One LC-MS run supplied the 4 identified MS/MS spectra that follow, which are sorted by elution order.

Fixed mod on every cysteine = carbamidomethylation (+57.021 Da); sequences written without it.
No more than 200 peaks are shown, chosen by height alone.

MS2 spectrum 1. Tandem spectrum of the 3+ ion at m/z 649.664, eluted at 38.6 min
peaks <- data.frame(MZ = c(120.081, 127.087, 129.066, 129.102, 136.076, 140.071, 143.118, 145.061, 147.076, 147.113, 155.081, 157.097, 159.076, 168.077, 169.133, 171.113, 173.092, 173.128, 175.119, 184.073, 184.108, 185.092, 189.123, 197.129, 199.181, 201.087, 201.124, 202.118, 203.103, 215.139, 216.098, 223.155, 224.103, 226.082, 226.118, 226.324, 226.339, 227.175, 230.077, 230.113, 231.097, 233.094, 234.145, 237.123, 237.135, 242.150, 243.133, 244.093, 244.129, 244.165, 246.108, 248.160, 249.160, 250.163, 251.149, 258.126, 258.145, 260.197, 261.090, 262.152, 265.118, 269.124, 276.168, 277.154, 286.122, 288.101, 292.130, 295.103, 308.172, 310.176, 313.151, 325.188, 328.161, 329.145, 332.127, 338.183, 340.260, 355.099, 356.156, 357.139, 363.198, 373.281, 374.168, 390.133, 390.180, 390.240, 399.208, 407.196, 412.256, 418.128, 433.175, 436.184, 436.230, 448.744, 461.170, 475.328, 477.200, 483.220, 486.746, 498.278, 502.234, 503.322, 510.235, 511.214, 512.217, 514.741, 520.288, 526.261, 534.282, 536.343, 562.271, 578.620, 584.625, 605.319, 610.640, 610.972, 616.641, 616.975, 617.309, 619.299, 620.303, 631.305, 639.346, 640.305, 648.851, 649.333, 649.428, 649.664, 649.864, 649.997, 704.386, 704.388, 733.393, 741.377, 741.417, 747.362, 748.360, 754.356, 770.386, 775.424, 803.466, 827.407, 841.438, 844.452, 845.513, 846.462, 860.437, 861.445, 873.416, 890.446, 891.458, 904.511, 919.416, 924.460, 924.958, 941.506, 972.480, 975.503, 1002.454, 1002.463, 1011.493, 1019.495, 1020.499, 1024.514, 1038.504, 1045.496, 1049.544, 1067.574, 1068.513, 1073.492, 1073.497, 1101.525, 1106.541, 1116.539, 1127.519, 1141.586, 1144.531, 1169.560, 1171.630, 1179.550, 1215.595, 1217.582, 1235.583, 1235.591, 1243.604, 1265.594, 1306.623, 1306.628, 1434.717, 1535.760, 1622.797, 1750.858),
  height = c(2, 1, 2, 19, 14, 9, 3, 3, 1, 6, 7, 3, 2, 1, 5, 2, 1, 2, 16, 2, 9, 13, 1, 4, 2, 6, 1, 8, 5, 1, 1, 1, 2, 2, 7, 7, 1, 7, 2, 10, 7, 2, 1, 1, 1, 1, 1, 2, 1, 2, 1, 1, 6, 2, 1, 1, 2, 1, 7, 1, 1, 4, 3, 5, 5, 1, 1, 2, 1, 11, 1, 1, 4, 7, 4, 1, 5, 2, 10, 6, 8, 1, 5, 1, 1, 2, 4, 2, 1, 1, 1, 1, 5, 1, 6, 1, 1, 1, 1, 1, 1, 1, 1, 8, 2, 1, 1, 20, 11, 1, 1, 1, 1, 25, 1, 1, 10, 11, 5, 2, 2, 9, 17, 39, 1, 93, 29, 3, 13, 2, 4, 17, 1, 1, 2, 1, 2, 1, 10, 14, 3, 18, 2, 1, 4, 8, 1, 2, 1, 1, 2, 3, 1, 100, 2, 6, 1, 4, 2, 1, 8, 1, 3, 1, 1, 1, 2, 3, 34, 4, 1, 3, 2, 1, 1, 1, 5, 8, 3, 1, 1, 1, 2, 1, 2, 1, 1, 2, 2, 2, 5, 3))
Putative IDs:
1) VPQSTKAEMEAAVAACKR, 99%
Peak identities: a2+ at 169.133 | y1+ at 175.119 | b2+ at 197.129 | int(AAV) at 242.150 | int(PQS) at 313.151 | b3+ at 325.188 | int(AEM) at 332.127 | int(EME) at 390.133 | int(AEME) at 461.170 | b9++ at 486.746 | y4+ at 534.282 | y5+ at 605.319 | y17+++ at 616.641 | y17+++ isotope at 616.975 | y17+++ 2nd isotope at 617.309 | parent+++ at 649.664 | parent+++ isotope at 649.997 | y6+ at 704.386 | y7+ at 775.424 | b8+ at 841.438 | y8+ at 846.462 | y17++ at 924.460 | y17++ isotope at 924.958 | b9+ at 972.480 | y9+ at 975.503 | b10+ at 1101.525 | y10+ at 1106.541 | a12+ at 1215.595 | y11-H2O+ at 1217.582 | y11+ at 1235.583 | b12+ at 1243.604 | y12+ at 1306.628 | y13+ at 1434.717 | y14+ at 1535.760 | y15+ at 1622.797 | y16+ at 1750.858
Probable co-eluting peptide: QTGSPGMIYSTR (2+), giving b2+ at 230.113 | y2+ at 276.168 | y3+ at 363.198 | b4+ at 374.168 | y4+ at 526.261 | y5+ at 639.346 | y6+ at 770.386 | y7+ at 827.407 | y9+ at 1011.493 | y10+ at 1068.513 | y11+ at 1169.560

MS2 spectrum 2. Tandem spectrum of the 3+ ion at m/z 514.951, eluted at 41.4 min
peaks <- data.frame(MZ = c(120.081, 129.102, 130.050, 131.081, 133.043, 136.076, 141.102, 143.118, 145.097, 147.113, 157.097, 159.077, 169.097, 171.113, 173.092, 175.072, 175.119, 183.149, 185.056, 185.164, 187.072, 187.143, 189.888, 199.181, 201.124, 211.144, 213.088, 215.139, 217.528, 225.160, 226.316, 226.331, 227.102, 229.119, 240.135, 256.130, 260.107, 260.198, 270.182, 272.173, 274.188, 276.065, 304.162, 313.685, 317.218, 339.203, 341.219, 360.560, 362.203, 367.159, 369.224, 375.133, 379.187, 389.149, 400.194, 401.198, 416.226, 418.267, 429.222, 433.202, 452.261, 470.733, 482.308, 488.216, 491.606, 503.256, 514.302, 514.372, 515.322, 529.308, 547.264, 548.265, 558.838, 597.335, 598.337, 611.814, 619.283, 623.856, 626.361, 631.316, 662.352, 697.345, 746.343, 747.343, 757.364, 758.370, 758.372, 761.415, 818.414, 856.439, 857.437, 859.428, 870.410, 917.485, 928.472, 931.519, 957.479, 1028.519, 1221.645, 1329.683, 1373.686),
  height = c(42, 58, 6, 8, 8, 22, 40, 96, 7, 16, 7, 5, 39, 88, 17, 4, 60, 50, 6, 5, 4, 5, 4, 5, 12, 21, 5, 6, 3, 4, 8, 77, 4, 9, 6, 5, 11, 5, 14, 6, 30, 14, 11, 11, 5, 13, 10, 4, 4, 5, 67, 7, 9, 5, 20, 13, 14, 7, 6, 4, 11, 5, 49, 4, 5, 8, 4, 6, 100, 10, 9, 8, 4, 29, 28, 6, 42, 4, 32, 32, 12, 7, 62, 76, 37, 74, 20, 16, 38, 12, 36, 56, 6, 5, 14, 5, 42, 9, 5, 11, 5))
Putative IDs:
1) RPPTPGPDVPISGPR, 90%
Peak identities: y1+ at 175.119 | y2+ at 272.173 | y6++ at 313.685 | y4+ at 416.226 | b4+ at 452.261 | y5+ at 529.308 | y6+ at 626.361 | b8+ at 818.414 | b9+ at 917.485

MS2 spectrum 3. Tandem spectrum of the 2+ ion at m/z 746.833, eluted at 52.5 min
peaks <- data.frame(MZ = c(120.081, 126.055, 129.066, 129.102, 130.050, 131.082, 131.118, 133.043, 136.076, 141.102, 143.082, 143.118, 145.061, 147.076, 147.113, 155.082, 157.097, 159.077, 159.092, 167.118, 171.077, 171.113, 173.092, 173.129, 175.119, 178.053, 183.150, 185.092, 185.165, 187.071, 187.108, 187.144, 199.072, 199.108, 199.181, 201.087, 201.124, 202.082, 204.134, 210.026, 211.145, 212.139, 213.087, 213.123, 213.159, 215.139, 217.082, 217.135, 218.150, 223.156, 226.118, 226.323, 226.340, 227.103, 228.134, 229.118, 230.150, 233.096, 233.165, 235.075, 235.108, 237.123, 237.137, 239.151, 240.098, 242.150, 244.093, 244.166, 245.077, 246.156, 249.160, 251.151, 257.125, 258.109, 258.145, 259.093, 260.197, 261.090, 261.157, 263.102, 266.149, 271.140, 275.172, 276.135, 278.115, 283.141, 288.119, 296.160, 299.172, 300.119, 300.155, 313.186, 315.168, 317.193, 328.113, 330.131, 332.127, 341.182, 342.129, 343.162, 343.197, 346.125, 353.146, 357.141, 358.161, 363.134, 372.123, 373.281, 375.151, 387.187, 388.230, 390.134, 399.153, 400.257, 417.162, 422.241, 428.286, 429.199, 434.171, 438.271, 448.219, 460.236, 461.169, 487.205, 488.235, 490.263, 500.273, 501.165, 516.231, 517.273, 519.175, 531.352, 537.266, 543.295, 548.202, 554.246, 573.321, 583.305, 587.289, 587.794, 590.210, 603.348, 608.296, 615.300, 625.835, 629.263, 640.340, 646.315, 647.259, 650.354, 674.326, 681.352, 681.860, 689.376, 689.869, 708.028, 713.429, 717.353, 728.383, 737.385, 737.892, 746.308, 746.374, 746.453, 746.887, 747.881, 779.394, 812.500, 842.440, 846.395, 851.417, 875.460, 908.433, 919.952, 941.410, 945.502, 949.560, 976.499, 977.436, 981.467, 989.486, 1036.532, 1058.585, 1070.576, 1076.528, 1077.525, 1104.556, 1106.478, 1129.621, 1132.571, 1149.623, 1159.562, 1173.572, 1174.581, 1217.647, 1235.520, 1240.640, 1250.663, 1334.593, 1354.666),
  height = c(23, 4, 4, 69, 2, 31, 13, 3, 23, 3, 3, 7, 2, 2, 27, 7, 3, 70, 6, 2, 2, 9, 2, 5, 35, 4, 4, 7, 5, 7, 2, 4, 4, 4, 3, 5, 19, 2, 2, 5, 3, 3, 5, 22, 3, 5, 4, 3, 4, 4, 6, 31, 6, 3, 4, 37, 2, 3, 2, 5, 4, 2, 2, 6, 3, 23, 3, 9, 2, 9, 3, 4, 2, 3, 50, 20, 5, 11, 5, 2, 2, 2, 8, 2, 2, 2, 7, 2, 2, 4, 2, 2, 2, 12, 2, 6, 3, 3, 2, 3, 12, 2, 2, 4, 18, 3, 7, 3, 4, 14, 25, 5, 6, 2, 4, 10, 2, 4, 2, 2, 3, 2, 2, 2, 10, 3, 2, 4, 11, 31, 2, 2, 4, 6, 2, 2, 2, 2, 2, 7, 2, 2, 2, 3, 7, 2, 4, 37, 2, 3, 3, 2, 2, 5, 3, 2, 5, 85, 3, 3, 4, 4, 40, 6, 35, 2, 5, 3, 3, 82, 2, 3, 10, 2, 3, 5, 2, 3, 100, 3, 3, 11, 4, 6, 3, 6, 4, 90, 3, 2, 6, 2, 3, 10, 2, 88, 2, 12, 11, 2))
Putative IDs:
1) SAVEEMEAEEAAAR, 99%
Peak identities: a2+ at 131.082 | int(AA) at 143.082 | int(AV-CO) at 143.118 | b2+ at 159.077 | int(AV) at 171.113 | int(EA-CO) at 173.092 | y1+ at 175.119 | int(EA) at 201.087 | int(VE-CO) at 201.124 | int(VE) at 229.118 | a3+ at 230.150 | int(EM-CO) at 233.096 | y2+ at 246.156 | b3+ at 258.145 | int(EE) at 259.093 | int(EM) at 261.090 | int(AVE) at 300.155 | y3+ at 317.193 | int(EAE) at 330.131 | int(MEA) at 332.127 | int(EAAA) at 343.162 | int(VEE) at 358.161 | int(EEM-H2O) at 372.123 | b4+ at 387.187 | y4+ at 388.230 | int(EEM) at 390.134 | int(AVEE) at 429.199 | int(EMEA) at 461.169 | a5+ at 488.235 | b5+ at 516.231 | y5+ at 517.273 | int(EEME) at 519.175 | b6-H2O+ at 629.263 | y6+ at 646.315 | y7+ at 717.353 | y8+ at 846.395 | y9+ at 977.436 | y10+ at 1106.478 | y11+ at 1235.520 | y12+ at 1334.593
Probable co-eluting peptide: LQTLKEELDFQK (2+), giving y1+ at 147.113 | b2+ at 242.150 | y2+ at 275.172 | b3+ at 343.197 | y3+ at 422.241 | y4+ at 537.266 | y5+ at 650.354 | y6+ at 779.394 | y7+ at 908.433 | y8+ at 1036.532 | b9+ at 1070.576 | y9+ at 1149.623 | b10+ at 1217.647 | y10+ at 1250.663

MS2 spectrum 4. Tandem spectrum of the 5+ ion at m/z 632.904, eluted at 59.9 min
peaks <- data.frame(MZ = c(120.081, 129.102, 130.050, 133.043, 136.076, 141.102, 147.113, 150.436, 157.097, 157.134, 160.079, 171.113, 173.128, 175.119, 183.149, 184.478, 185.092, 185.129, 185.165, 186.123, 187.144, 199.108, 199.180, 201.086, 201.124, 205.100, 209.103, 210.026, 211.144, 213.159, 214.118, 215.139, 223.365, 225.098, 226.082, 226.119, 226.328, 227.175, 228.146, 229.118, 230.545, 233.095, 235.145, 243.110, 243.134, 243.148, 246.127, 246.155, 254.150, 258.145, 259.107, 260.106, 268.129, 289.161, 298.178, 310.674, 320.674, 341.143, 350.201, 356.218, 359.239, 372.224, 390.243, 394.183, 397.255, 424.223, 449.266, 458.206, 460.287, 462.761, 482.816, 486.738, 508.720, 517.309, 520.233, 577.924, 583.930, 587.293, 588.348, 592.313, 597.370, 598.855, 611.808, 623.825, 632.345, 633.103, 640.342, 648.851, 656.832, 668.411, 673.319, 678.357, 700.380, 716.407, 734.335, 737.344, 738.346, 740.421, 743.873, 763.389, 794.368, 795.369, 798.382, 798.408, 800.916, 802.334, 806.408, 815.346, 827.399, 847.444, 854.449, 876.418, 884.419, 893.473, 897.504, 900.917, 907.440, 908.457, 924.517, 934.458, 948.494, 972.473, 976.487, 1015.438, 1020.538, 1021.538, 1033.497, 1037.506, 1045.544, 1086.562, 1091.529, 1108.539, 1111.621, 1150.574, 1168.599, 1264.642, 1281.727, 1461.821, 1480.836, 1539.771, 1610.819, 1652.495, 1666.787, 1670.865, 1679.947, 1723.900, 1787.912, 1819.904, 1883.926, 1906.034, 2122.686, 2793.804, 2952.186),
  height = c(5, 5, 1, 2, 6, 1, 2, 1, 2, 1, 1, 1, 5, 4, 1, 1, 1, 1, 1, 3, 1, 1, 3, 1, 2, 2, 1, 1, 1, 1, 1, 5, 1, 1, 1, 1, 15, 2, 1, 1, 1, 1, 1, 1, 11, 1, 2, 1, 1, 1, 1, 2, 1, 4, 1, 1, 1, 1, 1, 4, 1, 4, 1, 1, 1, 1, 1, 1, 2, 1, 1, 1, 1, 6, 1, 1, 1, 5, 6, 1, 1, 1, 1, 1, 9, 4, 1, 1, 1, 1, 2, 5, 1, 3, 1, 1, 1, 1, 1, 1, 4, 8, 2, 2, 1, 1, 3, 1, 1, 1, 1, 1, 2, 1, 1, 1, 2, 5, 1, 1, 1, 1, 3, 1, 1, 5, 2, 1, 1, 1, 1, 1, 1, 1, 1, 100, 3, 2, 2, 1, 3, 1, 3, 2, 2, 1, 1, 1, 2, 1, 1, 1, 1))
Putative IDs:
1) NVDKNDEAEYVCIAENKAGEQDASIHLK, 90%
Peak identities: y1-H2O+ at 129.102 | C(cam) immonium at 133.043 | Y immonium at 136.076 | y1+ at 147.113 | a2+ at 186.123 | b2+ at 214.118 | y3+ at 397.255 | y5+ at 597.370 | y12-NH3++ at 640.342 | y12++ at 648.851 | y6+ at 668.411 | b7+ at 815.346 | y8-H2O+ at 893.473 | b9+ at 1015.438 | y11-H2O+ at 1150.574 | y11+ at 1168.599 | y14+ at 1539.771 | y15+ at 1610.819 | y16+ at 1723.900 | y17+ at 1883.926
Probable co-eluting peptide: RAPFDLFENR (2+), giving y1+ at 175.119 | b2+ at 228.146 | y2+ at 289.161 | b5+ at 587.293 | y5+ at 678.357 | b6+ at 700.380 | b7+ at 847.444 | b8+ at 976.487 | y8+ at 1037.506 | y9+ at 1108.539

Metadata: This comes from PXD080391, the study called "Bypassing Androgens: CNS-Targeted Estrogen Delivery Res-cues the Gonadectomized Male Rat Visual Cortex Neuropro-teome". Taxonomy: Rattus norvegicus. Enzyme: trypsin. Analysis was carried out on Orbitrap Exploris 480.